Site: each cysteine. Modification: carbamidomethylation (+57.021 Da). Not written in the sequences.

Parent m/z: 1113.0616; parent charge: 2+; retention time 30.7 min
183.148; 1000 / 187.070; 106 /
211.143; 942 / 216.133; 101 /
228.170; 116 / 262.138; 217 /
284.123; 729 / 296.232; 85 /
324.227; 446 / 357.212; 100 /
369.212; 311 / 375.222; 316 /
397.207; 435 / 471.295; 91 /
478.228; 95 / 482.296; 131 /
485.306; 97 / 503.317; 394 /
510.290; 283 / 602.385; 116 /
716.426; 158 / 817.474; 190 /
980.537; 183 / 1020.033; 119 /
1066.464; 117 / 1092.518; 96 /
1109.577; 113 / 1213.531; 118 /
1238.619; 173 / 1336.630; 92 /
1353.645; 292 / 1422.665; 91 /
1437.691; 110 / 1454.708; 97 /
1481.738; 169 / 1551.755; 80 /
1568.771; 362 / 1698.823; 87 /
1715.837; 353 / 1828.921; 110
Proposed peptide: GEPIIFSKDEEYTNVKLDK
Probability correct: 99%
Competing matches: n/a
Intensity explained: 92%
Backbone bonds with an ion: 16 of 18
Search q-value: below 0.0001
Protein match: acetyl-CoA C-acetyltransferase (Fjoh_4612, A5FB08)
Location: 209-227
Species: Flavobacterium johnsoniae
Neutral mass: 2224.109 Da
Order taken from the database: G1-E2, D18-K19
Fragment annotation:
183.148; 1000 "PI-CO internal" / 187.070; 106 "b2" /
211.143; 942 "PI internal" / 216.133; 101 "SK internal" /
228.170; 116 "VK internal" / 262.138; 217 "y2" /
284.123; 729 "b3" / 296.232; 85 "n/a" /
324.227; 446 "PII internal" / 357.212; 100 "y3-H2O" /
369.212; 311 "a4" / 375.222; 316 "y3" /
397.207; 435 "b4" / 471.295; 91 "PIIF internal" /
478.228; 95 "FSKD internal" / 482.296; 131 "a5" /
485.306; 97 "y4-H2O" / 503.317; 394 "y4" /
510.290; 283 "b5" / 602.385; 116 "y5" /
716.426; 158 "y6" / 817.474; 190 "y7" /
980.537; 183 "y8" / 1020.033; 119 "y17++" /
1066.464; 117 "n/a" / 1092.518; 96 "n/a" /
1109.577; 113 "y9" / 1213.531; 118 "n/a" /
1238.619; 173 "y10" / 1336.630; 92 "y11-NH3" /
1353.645; 292 "y11" / 1422.665; 91 "n/a" /
1437.691; 110 "n/a" / 1454.708; 97 "n/a" /
1481.738; 169 "y12" / 1551.755; 80 "y13-NH3" /
1568.771; 362 "y13" / 1698.823; 87 "y14-NH3" /
1715.837; 353 "y14" / 1828.921; 110 "y15"

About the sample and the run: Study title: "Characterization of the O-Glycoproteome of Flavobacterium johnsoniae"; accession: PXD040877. Sample organism: Flavobacterium johnsoniae UW101. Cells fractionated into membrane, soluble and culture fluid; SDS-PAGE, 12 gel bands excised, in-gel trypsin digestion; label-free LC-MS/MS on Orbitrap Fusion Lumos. The sample: strain: UW101; material: soluble fraction; extract: SDS-PAGE gel bands, trypsin digest. The digestion used trypsin. Source instrument: Orbitrap Fusion Lumos.